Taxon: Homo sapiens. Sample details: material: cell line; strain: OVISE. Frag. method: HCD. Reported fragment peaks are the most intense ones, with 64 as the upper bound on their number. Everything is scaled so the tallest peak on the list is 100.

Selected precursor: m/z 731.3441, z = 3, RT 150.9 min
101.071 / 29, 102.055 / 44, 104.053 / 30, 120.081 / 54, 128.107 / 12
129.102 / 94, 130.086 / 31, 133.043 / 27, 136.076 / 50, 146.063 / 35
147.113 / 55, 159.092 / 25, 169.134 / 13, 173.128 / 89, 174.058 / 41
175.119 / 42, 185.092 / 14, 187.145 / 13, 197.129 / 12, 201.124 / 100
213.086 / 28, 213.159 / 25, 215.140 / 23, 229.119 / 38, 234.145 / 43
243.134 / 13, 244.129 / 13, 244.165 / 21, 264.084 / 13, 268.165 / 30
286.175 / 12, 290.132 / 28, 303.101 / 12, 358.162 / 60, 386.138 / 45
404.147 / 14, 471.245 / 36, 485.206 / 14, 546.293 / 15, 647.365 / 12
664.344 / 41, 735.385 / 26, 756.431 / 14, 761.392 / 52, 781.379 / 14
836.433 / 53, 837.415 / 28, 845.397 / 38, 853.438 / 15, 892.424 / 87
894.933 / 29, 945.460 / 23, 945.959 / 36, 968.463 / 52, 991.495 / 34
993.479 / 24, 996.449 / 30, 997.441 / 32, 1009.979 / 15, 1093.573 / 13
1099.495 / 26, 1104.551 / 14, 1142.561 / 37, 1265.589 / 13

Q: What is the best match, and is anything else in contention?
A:
1. [Acetyl]-METVESQHDGSITASLTESK (confidence 0.99)

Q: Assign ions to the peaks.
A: 101.07: Q immonium; 102.06: E immonium; 104.05: M immonium; 129.10: y1-H2O+; 130.09: y1-NH3+; 146.06: a1+; 147.11: y1+; 174.06: b1+; 234.15: y2+; 268.17: internal ITA-H2O; 286.18: internal ITA; 303.10: b2+; 386.14: b3-H2O+; 404.15: b3+; 485.21: b4-H2O+; 664.34: y6+; 735.39: y7+; 836.43: y8+; 845.40: y16++; 894.93: y17++; 945.46: y18++; 945.96: y18++ isotope; 1009.98: y19++; 1093.57: y11+

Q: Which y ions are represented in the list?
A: y1, y2, y6, y7, y8, y11, y16, y17, y18 and y19.

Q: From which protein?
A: cAMP-responsive element modulator (CREM, Q03060), residues 3 to 22.

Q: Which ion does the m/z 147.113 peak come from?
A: m/z 147.113 is identified as y1+, representing the last residue (K), charge 1+.